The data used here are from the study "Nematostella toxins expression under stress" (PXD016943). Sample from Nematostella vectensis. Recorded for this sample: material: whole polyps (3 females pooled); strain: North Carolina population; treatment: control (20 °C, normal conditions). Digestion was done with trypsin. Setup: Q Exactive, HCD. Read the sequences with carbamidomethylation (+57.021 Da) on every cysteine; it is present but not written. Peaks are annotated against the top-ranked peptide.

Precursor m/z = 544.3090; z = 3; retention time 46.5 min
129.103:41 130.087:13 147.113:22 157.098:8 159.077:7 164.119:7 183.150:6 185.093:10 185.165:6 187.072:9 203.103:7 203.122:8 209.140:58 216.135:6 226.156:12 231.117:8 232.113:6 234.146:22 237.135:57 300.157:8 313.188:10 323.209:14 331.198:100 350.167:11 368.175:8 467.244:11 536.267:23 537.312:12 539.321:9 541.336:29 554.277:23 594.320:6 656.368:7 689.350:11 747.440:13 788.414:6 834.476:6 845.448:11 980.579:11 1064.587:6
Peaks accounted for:
331.198 y3
209.140 a2
237.135 b2
129.103 y1-H2O
541.336 y5
554.277 b5
536.267 b5-H2O
234.146 y2
147.113 y1
323.209 int. PPK
130.087 y1-NH3
226.156 int. PK
467.244 b4
350.167 b3-H2O
980.579 y9
313.188 y3-H2O
185.093 int. SP
539.321 y10++
231.117 int. VM
157.098 y3-H2O++
368.175 b3
203.122 int. VM-CO
656.368 y6
216.135 y2-H2O
594.320 b11++
Match: HVMVSPPKVDPIPSK (confidence 99%)
Monoisotopic mass: 1629.8912 Da; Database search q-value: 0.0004; Protein's organism: Nematostella vectensis; Cleavage: one end was not made by the enzyme; Residues whose order the peaks leave open: H1-V2, P7-V9